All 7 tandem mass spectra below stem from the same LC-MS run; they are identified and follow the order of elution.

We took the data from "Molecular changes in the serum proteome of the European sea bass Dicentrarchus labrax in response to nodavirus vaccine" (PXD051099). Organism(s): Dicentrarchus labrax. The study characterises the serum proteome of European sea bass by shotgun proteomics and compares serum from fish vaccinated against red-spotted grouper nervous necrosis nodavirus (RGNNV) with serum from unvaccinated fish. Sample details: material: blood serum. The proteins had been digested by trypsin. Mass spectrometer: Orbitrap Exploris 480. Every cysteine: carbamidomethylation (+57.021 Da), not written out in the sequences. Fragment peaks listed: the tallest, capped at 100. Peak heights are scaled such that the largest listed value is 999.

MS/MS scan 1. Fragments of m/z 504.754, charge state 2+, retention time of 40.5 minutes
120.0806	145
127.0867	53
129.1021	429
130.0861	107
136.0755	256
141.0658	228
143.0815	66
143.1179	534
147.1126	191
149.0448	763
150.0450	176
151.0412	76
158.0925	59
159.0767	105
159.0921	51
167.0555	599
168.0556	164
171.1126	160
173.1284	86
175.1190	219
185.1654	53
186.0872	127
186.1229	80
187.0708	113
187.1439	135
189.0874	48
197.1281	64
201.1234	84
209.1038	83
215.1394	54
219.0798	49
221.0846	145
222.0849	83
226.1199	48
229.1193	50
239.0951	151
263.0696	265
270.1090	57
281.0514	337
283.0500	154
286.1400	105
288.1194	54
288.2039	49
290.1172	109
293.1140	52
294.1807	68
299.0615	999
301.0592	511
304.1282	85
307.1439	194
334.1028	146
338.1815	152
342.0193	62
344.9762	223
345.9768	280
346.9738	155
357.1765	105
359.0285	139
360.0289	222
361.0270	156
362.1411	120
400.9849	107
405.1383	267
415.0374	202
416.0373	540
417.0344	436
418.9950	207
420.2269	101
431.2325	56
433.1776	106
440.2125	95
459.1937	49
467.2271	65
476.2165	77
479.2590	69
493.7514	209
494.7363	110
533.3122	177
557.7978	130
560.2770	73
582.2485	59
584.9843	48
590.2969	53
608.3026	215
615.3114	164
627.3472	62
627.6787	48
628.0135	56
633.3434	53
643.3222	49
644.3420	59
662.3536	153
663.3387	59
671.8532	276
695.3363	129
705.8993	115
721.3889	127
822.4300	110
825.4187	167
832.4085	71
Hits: {"ADTIENAFK": 0.90}
Chemical formula: C44H69N11O16; Residues the ladder does not order: A1-D2, N6-A7
Ion assignments:
y1 +K: 147.1126
y2 +F: 294.1807
y4 +NA: 479.2590
y5 +E: 608.3026
y6 +I: 721.3889
y7 +T: 822.4300
b2 +AD: 187.0708
b3 +T: 288.1194
y1-H2O: 129.1021
y1-NH3: 130.0861
y5-H2O: 590.2969
b3-H2O: 270.1090
a2: 159.0767
immonium F: 120.0806
Another precursor seems to contribute: ANYELLCK (2+, m/z 505.75): b2 186.0872, y2 307.1439, y3 420.2269, y4 533.3122, y5 662.3536, y6 825.4187

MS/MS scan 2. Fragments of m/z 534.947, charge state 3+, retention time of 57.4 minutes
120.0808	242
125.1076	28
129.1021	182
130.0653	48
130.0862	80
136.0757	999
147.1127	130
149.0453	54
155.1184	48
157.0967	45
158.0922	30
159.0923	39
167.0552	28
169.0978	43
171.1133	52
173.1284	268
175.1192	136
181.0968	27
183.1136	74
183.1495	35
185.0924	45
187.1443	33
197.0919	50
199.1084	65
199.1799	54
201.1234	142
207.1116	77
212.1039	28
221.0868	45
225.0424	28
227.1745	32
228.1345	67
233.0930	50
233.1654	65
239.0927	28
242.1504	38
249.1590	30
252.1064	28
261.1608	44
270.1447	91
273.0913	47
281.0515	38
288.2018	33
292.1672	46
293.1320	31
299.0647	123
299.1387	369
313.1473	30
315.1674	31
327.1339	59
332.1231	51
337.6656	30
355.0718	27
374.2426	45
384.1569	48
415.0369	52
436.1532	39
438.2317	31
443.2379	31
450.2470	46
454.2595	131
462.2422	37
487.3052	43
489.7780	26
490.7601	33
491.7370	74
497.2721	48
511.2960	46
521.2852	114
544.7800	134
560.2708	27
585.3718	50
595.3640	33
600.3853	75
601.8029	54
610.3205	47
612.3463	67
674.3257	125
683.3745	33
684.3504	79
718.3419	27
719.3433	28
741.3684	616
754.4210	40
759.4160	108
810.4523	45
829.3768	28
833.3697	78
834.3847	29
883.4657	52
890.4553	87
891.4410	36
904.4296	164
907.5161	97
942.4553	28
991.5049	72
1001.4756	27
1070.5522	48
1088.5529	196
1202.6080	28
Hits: {"LSSLNPTMFTHNLK": 0.99}
Chemical formula: C71H115N19O21S; Taxon: Dicentrarchus labrax; Residues the ladder does not order: L1-S2, S3-L4, N12-L13
Ion assignments:
y1 +K: 147.1127
y3 +NL: 374.2426
y4 +H: 511.2960
y6 +FT: 759.4160
y7 +M: 890.4553
y9 +PT: 1088.5529
y9++: 544.7800
y10 +N: 1202.6080
y10++: 601.8029
b2 +LS: 201.1234
b6: 612.3463
b9 +TMF: 991.5049
y1-H2O: 129.1021
y1-NH3: 130.0862
y9-H2O: 1070.5522
b2-H2O: 183.1136
b3-H2O: 270.1447
b5-H2O: 497.2721
a2: 173.1284
int. SLN: 315.1674
immonium F: 120.0808

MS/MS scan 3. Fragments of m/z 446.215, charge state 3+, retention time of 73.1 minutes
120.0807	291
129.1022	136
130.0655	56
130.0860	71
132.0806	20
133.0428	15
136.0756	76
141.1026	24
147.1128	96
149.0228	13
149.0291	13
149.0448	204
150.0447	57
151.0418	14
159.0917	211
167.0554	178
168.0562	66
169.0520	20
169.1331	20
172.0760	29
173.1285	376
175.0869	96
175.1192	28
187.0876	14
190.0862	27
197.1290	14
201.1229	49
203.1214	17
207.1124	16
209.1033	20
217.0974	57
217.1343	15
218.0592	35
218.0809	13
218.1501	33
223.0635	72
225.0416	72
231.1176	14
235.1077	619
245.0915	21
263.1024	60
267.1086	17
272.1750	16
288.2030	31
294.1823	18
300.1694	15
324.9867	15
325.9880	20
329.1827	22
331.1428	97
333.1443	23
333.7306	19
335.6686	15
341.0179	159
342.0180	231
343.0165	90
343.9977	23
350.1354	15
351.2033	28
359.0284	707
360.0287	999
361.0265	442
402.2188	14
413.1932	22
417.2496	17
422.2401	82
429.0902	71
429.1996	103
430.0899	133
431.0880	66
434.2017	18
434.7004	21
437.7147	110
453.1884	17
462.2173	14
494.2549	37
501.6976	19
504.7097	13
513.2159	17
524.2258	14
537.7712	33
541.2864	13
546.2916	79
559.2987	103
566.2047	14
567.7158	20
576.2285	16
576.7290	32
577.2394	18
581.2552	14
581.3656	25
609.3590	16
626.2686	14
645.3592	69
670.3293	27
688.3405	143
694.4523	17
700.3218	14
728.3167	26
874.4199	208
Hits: {"DFSLWEHAGFK": 0.99}
Chemical formula: C64H85N15O17; Taxon: Dicentrarchus labrax; Residues the ladder does not order: D1-F2
Ion assignments:
y1 +K: 147.1128
y2 +F: 294.1823
y3 +G: 351.2033
y4 +A: 422.2401
y5 +H: 559.2987
y6 +E: 688.3405
y7 +W: 874.4199
y7++: 437.7147
y8++ +L: 494.2549
y9++ +S: 537.7712
b2 +DF: 263.1024
b3 +S: 350.1354
y1-H2O: 129.1022
y1-NH3: 130.0860
y6-H2O: 670.3293
y6-H2O++: 335.6686
y7-NH3++: 429.1996
b2-H2O: 245.0915
a2: 235.1077
int. HAGF: 413.1932
int. WEH: 453.1884
int. WEHA: 524.2258
immonium F: 120.0807
immonium W: 159.0917

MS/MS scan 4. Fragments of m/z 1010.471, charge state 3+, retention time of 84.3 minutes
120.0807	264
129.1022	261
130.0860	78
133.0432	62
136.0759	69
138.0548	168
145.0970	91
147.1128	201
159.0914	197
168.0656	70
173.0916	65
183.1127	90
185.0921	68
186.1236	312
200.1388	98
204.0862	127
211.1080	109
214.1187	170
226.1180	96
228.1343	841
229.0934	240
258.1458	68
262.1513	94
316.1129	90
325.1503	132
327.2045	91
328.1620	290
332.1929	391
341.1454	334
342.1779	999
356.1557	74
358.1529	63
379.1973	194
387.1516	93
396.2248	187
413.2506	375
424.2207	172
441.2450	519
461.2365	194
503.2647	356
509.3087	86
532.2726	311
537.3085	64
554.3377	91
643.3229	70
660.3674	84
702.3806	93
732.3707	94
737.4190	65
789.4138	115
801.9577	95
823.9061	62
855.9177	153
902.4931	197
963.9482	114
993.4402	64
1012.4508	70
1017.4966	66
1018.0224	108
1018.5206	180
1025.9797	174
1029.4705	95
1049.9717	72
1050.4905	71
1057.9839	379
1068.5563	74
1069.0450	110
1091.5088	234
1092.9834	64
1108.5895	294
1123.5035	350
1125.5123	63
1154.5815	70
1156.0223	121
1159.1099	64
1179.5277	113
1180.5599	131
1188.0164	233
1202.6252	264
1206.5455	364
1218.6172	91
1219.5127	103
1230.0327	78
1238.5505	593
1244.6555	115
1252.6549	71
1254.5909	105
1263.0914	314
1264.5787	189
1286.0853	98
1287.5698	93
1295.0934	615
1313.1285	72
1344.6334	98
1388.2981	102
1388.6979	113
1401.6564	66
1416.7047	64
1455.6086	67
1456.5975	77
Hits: {"LNNVLTEMGMTDM[+15.9949]FGDRADLSGIAEGQK": 0.98}
Chemical formula: C125H205N35O46S3; Taxon: Dicentrarchus labrax; Residues the ladder does not order: L1-N2, T11-D12, M13-F14, G15-D16, R17-D19, G22-I23, G26-Q27
Ion assignments:
y1 +K: 147.1128
y3 +GQ: 332.1929
y4 +E: 461.2365
y5 +A: 532.2726
y7 +GI: 702.3806
y8 +S: 789.4138
y9 +L: 902.4931
y12 +RAD: 1244.6555
y14 +GD: 1416.7047
y16++ +M[+15.9949]F: 855.9177
y18++ +TD: 963.9482
y19++ +M: 1029.4705
y20++ +G: 1057.9839
y21++ +M: 1123.5035
y22++ +E: 1188.0164
y23++ +T: 1238.5505
y24++ +L: 1295.0934
y25++ +V: 1344.6334
y26++ +N: 1401.6564
b2 +LN: 228.1343
b3 +N: 342.1779
b4 +V: 441.2450
b5 +L: 554.3377
y1-H2O: 129.1022
y1-NH3: 130.0860
y2-NH3: 258.1458
y20-CH4SO++: 1025.9797
y21-CH4SO++: 1091.5088
y22-NH3++: 1179.5277
y23-CH4SO++: 1206.5455
y23-NH3++: 1230.0327
y24-CH4SO++: 1263.0914
y24-H2O++: 1286.0853
b2-NH3: 211.1080
b3-NH3: 325.1503
b4-NH3: 424.2207
b5-NH3: 537.3085
b21-NH3++: 1156.0223
a2: 200.1388
a4: 413.2506
int. NV-CO: 186.1236
int. NV: 214.1187
int. NN: 229.0934
int. NVL: 327.2045
int. NNV: 328.1620
immonium F: 120.0807

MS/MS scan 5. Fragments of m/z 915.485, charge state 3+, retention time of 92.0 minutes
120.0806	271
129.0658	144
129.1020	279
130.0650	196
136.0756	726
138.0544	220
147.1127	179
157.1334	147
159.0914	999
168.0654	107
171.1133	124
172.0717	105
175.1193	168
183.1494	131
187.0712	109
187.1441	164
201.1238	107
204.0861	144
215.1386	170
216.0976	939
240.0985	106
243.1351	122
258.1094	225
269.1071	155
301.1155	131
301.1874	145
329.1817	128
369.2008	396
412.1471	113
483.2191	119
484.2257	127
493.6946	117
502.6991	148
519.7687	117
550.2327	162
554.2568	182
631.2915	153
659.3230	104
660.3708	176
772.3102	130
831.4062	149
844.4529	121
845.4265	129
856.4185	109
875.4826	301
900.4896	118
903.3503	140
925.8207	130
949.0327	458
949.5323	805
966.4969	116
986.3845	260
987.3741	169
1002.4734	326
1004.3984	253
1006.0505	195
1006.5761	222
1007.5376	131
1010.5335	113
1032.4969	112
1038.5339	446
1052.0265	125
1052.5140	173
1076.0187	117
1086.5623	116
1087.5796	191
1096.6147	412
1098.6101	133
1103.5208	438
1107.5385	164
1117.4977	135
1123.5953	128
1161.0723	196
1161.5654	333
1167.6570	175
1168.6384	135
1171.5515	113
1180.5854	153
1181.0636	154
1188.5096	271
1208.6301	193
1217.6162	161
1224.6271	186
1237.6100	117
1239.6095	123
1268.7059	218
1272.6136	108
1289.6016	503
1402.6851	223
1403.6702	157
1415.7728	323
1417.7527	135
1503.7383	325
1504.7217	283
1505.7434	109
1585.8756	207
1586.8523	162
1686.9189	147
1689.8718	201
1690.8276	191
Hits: {"TNIGNAYNPLTGIFTAPVKGLYYTR": 0.99}
Chemical formula: C127H194N32O36; Taxon: Dicentrarchus labrax; Residues the ladder does not order: T1-N2, G4-A6, P9-L10, G12-I13, P17-V18, K19-T24
Ion assignments:
y1 +R: 175.1193
y7: 900.4896
y9 +PV: 1096.6147
y10 +A: 1167.6570
y11 +T: 1268.7059
y12 +F: 1415.7728
y14 +GI: 1585.8756
y15 +T: 1686.9189
y17++ +PL: 949.0327
y18++ +N: 1006.0505
y19++ +Y: 1087.5796
y22++ +GNA: 1208.6301
b2 +TN: 216.0976
b3 +I: 329.1817
b5-NH3: 483.2191
b6-NH3: 554.2568
a3: 301.1874
immonium F: 120.0806
immonium Y: 136.0756
y17++ 13C: 949.5323

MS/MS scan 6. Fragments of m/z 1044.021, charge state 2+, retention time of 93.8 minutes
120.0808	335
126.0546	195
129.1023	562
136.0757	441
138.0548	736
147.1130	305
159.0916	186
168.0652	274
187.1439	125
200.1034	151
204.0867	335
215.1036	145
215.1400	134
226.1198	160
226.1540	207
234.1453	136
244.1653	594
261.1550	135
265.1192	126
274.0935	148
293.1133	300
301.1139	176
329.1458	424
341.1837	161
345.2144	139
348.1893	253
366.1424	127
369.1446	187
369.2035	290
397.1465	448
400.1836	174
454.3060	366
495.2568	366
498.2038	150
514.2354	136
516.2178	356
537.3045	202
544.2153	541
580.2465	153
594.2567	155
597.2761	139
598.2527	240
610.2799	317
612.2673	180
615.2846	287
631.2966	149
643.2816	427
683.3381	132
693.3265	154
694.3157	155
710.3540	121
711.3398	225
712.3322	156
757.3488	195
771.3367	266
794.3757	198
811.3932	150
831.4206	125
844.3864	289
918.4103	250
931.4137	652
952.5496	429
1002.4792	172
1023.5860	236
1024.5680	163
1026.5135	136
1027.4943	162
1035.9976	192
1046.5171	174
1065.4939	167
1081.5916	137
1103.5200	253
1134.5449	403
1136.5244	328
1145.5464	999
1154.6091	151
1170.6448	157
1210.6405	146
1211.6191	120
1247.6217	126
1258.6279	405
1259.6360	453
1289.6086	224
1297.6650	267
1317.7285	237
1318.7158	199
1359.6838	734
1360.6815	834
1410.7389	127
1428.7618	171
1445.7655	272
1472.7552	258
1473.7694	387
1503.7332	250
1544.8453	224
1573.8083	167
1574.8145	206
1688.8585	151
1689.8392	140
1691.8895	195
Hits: {"VDNANTLTITLSSFDFNSK": 0.99}
Chemical formula: C91H143N23O33; Taxon: Dicentrarchus labrax; Residues the ladder does not order: V1-D2, T10-L11
Ion assignments:
y1 +K: 147.1130
y2 +S: 234.1453
y3 +N: 348.1893
y4 +F: 495.2568
y5 +D: 610.2799
y6 +F: 757.3488
y7 +S: 844.3864
y8 +S: 931.4137
y10 +TL: 1145.5464
y11 +I: 1258.6279
y12 +T: 1359.6838
y13 +L: 1472.7552
y14 +T: 1573.8083
b2 +VD: 215.1036
b3 +N: 329.1458
b4 +A: 400.1836
b5 +N: 514.2354
b6 +T: 615.2846
y1-H2O: 129.1023
b6-NH3: 598.2527
b7-H2O: 710.3540
b7-NH3: 711.3398
b8-H2O: 811.3932
b10-NH3: 1026.5135
int. DNA: 301.1139
immonium F: 120.0808
y11 13C: 1259.6360
y12 13C: 1360.6815
y13 13C: 1473.7694
y14 13C: 1574.8145

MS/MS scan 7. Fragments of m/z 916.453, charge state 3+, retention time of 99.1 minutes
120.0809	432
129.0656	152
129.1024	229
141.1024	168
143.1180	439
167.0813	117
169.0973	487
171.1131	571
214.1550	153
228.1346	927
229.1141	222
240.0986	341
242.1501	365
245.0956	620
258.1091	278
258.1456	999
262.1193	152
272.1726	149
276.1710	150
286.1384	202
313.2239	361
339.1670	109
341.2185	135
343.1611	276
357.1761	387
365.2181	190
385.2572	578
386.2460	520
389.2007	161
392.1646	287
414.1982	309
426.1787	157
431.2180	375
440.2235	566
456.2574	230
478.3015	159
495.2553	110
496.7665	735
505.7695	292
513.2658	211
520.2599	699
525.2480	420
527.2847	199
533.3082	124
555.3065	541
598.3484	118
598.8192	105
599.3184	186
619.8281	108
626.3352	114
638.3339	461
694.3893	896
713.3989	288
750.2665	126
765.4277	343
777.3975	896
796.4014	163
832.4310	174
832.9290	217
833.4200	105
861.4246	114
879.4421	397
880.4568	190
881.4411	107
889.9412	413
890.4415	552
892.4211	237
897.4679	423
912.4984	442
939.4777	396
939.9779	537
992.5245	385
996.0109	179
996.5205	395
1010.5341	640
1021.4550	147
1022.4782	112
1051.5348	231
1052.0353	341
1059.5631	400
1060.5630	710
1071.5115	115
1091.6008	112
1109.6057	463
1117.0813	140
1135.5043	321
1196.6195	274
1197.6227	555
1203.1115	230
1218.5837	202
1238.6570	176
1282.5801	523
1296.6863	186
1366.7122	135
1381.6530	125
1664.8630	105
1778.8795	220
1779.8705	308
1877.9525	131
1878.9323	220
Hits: {"CPPAVIGTTLVEQVFNEDPM[+15.9949]FKPAA": 0.98}
Chemical formula: C123H191N29O38S2; Taxon: Dicentrarchus labrax; Residues the ladder does not order: C1-A4, G7-T8, T9-L10, P19-M20, P23-A25
Ion assignments:
y3 +PAA: 258.1456
y4 +K: 386.2460
y5 +F: 533.3082
y7 +PM[+15.9949]: 777.3975
y7++: 389.2007
y8 +D: 892.4211
y9 +E: 1021.4550
y10 +N: 1135.5043
y11 +F: 1282.5801
y12 +V: 1381.6530
b4: 426.1787
b5 +V: 525.2480
b6 +I: 638.3339
b8 +GT: 796.4014
b10 +TL: 1010.5341
b11 +V: 1109.6057
b12 +E: 1238.6570
b13 +Q: 1366.7122
y7-CH4SO: 713.3989
y10-CH4SO: 1071.5115
y11-CH4SO: 1218.5837
b9-H2O: 879.4421
b10-H2O: 992.5245
b11-H2O: 1091.6008
int. VEQ-H2O: 339.1670
int. AVIG: 341.2185
int. VEQ: 357.1761
int. PPAV: 365.2181
int. PM[+15.9949]F: 392.1646
int. PPAVI: 478.3015
int. PM[+15.9949]FK: 520.2599
immonium F: 120.0809